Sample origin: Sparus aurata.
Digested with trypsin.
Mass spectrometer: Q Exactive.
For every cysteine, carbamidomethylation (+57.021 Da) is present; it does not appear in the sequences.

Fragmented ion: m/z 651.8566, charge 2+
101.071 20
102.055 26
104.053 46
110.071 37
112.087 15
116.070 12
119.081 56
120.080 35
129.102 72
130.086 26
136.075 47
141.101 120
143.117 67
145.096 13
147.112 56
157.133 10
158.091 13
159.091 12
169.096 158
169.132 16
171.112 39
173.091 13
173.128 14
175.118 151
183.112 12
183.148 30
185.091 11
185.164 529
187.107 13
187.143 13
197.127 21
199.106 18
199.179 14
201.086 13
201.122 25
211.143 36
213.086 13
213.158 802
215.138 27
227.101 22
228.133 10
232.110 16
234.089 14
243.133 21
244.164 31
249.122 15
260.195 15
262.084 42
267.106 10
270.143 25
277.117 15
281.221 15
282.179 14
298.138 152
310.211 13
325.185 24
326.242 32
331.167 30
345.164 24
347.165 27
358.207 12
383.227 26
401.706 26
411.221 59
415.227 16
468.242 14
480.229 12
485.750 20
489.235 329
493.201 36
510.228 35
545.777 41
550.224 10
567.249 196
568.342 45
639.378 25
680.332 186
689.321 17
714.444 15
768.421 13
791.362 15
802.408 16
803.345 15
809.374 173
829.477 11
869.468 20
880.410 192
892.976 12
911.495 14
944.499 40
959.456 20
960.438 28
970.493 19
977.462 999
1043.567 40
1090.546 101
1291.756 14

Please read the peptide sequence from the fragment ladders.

The precursor m/z of 651.8566 at charge 2+ translates to a neutral mass of 1301.699 Da.

Beginning at water plus a proton (19.018), read the y ions from the C-terminus:
y1 175.118: +156.100 = R
y3 347.165: +172.047 = perhaps D + G (order unknown)
y4 510.228: +163.063 = Y
y5 567.249: +57.021 = G
y6 680.332: +113.083 = L/I
y7 809.374: +129.042 = E
y8 880.410: +71.036 = A
y9 977.462: +97.052 = P
y10 1090.546: +113.084 = L/I
Delta (MH+ - last y): 212.16 = perhaps L/I + V (order unknown)

b ions read from the N-terminal end; the starting point is a proton (1.007):
b2 213.158: +212.151 = perhaps L/I + V (order unknown)
b3 326.242: +113.084 = L/I

Combined: [212.151 Da]LPAELGY[172.047 Da]R. These steps give only the mass of each gap. I and L are not distinguished.

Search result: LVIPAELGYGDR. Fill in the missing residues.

212.151 = LV (calculated 212.152)
172.047 = GD (calculated 172.048)
Peptide mass: 1301.698 Da (calculated).

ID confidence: very strong
Peak identities: 102.055 = immonium E, 112.087 = immonium R-NH3, 136.075 = immonium Y, 141.101 = internal-PA-CO, 143.117 = internal-LG-CO, 158.091 = y1-NH3, 169.096 = internal-PA, 171.112 = internal-LG, 173.091 = internal-AE-CO, 175.118 = y1, 183.148 = internal-IP-CO, 185.164 = a2, 201.086 = internal-AE, 211.143 = internal-IP, 213.158 = b2, 215.138 = internal-EL-CO, 243.133 = internal-EL, 282.179 = internal-IPA, 298.138 = internal-PAE, 310.211 = internal-VIP, 326.242 = b3, 347.165 = y3, 411.221 = internal-IPAE, 468.242 = internal-PAELG, 480.229 = y9-H2O^2, 489.235 = y9^2, 493.201 = y4-NH3, 510.228 = y4, 545.777 = y10^2, 550.224 = y5-NH3, 567.249 = y5, 680.332 = y6, 791.362 = y7-H2O, 809.374 = y7, 880.410 = y8, 959.456 = y9-H2O, 960.438 = y9-NH3, 977.462 = y9, 1090.546 = y10
Another precursor seems to contribute: TCVDDLNNLLK (2+), giving 147.112 = y1, 260.195 = y2, 262.084 = b2, 714.444 = y6, 829.477 = y7, 944.499 = y8, 1043.567 = y9